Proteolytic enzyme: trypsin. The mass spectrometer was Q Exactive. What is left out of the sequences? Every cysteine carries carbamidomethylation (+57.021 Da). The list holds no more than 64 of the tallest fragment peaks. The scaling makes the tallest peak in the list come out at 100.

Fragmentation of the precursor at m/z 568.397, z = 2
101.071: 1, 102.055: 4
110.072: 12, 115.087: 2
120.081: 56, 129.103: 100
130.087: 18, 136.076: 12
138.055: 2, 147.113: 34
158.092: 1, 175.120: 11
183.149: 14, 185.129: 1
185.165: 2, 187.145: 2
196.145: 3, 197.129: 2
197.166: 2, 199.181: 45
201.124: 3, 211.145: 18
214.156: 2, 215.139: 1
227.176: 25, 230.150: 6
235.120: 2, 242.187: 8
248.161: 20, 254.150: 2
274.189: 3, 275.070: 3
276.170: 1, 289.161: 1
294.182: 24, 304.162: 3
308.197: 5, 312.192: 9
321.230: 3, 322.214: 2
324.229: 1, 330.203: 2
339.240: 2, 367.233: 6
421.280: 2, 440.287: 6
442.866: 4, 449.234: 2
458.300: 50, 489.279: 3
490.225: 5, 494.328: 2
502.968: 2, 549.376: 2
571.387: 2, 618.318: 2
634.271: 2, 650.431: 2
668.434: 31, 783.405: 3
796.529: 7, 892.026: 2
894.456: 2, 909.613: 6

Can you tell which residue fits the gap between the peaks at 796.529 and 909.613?
The gap is 113.084, which matches leucine or isoleucine (L/I), residue mass 113.084.

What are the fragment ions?
147.113 = y1 +K; 248.161 = y2 +T; 458.300 = y4 +PL; 571.387 = y5 +L; 668.434 = y6 +P; 796.529 = y7 +K; 909.613 = y8 +I; 227.176 = b2 +II; 129.103 = y1-18; 130.087 = y1-17; 230.150 = y2-18; 440.287 = y4-18; 650.431 = y6-18; 199.181 = a2; 183.149 = internal PL-28; 187.145 = internal LT-28; 197.129 = internal LT-18; 211.145 = internal PL; 215.139 = internal LT; 242.187 = internal IK; 294.182 = internal PLT-18; 308.197 = internal PLP; 312.192 = internal PLT; 324.229 = internal LPL; 339.240 = internal IKP; 421.280 = internal PLPL

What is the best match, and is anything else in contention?
IIIKPLPLTK (prob. 99%)

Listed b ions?
b2.

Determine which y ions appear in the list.
y1, y2, y4, y5, y6, y7 and y8.

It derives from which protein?
IrrE N-terminal-like domain-containing protein (TPHV1_30112, A0A0B7GXA6, Treponema phagedenis), residues 64 to 73; the same sequence is also encoded elsewhere (other genes: 1).

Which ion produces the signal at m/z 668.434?
It is y6 at m/z 668.434: the last 6 residues (PLPLTK), charge 1+.